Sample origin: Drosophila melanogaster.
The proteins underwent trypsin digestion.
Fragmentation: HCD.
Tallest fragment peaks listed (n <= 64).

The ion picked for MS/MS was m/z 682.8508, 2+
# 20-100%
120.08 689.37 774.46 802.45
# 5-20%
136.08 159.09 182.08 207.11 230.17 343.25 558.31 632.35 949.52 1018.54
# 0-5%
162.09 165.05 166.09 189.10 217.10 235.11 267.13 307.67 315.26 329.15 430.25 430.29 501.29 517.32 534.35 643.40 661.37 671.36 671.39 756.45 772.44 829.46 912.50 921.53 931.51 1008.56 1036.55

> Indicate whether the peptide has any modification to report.
Yes. Present: a TMT 6/10/11-plex tag on the N-terminus.

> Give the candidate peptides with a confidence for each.
(+229.16)-ISSDGIFSFY (99%)

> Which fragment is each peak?
120.08 imm F, 689.37 b5, 802.45 b6, 774.46 a6, 632.35 b4, 207.11 FS-CO internal, 1018.54 b8-H2O, 136.08 imm Y, 230.17 cleaved tag, 343.25 b1, 182.08 y1, 949.52 b7, 217.10 FS-H2O internal, 329.15 y2, 235.11 FS internal, 315.26 a1, 430.29 b2, 921.53 a7, 517.32 b3, 1036.55 b8, 1008.56 a8, 661.37 a5, 671.36 b5-H2O, 931.51 b7-H2O